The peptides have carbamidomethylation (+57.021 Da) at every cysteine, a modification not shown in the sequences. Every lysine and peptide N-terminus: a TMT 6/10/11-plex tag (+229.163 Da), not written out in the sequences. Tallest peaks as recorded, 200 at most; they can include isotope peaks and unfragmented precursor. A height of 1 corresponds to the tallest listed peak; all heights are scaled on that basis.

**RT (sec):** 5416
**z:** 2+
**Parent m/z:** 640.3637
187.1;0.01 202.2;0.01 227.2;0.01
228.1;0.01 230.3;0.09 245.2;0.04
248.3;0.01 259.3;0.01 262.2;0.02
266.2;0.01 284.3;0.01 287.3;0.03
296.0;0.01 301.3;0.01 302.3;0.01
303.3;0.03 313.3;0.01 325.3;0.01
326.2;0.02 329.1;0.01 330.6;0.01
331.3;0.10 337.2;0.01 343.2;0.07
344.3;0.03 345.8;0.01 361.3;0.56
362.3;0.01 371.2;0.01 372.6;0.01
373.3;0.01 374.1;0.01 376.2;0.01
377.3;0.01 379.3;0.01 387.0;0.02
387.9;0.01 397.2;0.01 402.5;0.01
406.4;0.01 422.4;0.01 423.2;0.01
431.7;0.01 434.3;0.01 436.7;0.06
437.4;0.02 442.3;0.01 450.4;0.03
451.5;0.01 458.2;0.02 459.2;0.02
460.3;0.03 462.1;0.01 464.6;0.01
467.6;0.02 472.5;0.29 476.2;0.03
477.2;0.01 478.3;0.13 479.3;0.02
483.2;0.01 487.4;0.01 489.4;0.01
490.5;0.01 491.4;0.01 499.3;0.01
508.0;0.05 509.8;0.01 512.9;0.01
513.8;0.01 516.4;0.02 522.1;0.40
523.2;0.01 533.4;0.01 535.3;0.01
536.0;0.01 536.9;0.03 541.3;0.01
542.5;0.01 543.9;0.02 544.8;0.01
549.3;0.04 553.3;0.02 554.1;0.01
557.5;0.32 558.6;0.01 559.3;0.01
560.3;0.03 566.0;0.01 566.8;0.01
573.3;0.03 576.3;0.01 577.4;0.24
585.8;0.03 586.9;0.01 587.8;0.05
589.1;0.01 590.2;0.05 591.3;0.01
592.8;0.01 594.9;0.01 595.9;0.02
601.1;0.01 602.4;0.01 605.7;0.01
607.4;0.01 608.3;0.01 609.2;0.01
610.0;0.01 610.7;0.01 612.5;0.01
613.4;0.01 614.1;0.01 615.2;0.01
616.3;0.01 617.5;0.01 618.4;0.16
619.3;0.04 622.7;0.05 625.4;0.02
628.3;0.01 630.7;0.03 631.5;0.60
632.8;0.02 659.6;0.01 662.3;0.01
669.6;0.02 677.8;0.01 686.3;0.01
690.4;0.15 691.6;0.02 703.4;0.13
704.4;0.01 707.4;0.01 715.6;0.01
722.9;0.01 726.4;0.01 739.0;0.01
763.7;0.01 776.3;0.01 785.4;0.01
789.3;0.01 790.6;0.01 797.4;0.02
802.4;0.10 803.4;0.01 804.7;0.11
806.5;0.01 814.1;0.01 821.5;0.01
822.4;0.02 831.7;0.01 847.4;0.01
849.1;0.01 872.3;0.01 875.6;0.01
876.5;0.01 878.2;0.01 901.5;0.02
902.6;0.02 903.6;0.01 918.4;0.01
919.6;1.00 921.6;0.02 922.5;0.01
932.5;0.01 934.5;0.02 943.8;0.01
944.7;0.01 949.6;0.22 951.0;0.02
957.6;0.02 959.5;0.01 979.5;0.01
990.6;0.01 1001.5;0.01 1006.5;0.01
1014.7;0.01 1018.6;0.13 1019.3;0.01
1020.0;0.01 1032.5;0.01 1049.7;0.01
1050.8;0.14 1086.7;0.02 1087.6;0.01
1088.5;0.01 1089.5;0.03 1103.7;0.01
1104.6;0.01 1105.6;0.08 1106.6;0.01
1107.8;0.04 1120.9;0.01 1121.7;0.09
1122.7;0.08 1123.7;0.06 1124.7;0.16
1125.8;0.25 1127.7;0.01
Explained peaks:
262.2: y2 +SR
361.3: y3 +V
476.2: y4 +D
590.2: y5 +N
703.4: y6 +L
802.4: y7 +V
949.6: y8 +F
331.3: b1 +T
478.3: b2 +F
577.4: b3 +V
690.4: b4 +L
804.7: b5 +N
919.6: b6 +D
1018.6: b7 +V
1105.6: b8 +S
245.2: y2-NH3
458.2: y4-H2O
573.3: y5-NH3
460.3: b2-H2O
560.3: b3-NH3
902.6: b6-NH3
303.3: a1
450.4: a2
631.5: precursor-H2O++
362.3: y3 M+1
477.2: y4 M+1
479.3: b2 M+1
591.3: y5 M+1
704.4: y6 M+1
803.4: y7 M+1
903.6: b6-NH3 M+1
1106.6: b8 M+1
Match: TFVLNDVSR [99%]
Calculated mass: 1278.7135 Da
Share of listed intensity explained: 50%
Bond coverage: 8 of 8
Source protein: Large subunit ribosomal protein L38e (PAPYR_7711, A0ABQ8UC90)
Position in protein: 44-52
Taxon: Paratrimastix pyriformis

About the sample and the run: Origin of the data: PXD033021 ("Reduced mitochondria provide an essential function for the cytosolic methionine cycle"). Source species: Paratrimastix pyriformis. The sample: material: cells; tmt channels: differential centrifugation subcellular fractions (LOPIT). Digest: trypsin. These are CID spectra acquired on Orbitrap Fusion. Low-resolution MS/MS; allow 0.5 m/z on fragment masses.